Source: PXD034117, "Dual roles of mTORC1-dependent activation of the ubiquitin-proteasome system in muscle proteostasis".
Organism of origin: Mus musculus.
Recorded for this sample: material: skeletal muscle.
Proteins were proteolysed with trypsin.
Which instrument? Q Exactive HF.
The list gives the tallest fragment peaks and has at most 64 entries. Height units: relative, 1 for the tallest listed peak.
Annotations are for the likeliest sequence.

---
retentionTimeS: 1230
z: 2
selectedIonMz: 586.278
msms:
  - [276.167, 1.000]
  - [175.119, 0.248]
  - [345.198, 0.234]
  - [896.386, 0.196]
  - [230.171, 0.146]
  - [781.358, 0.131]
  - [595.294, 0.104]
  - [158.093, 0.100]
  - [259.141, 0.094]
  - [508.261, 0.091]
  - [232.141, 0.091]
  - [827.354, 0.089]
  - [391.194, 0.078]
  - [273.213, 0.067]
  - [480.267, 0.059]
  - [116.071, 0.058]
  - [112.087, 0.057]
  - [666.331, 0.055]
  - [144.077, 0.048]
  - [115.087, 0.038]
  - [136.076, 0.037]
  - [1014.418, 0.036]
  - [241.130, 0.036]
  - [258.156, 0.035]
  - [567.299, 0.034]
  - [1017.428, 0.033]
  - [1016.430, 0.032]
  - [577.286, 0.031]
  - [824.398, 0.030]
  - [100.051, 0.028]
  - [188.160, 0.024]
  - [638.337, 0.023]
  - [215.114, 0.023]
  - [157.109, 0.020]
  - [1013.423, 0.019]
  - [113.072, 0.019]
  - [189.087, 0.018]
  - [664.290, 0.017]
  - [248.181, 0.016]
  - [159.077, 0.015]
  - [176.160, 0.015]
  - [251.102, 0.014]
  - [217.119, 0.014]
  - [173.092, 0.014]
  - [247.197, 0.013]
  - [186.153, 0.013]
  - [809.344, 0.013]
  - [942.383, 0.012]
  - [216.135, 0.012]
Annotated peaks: 175.119 [y1] | 276.167 [y2] | 391.194 [y3] | 664.290 [y6] | 827.354 [y7] | 345.198 [b1] | 508.261 [b2] | 595.294 [b3] | 666.331 [b4] | 781.358 [b5] | 896.386 [b6] | 157.109 [y1-H2O] | 158.093 [y1-NH3] | 258.156 [y2-H2O] | 259.141 [y2-NH3] | 809.344 [y7-H2O] | 577.286 [b3-H2O] | 480.267 [a2] | 567.299 [a3] | 638.337 [a4] | 159.077 [internal SA] | 251.102 [internal YS] | 112.087 [Imm-R-NH3] | 136.076 [Imm-Y] | 230.171 [intact tag]
Ranking:
1. (tmt)-DYSADDTR - 0.99
Molecular formula: C45[13C]4H75N12[15N]O20
Explained intensity: 80%
Backbone bonds with an ion: 7 of 7
Measured neutral mass: 1170.541 Da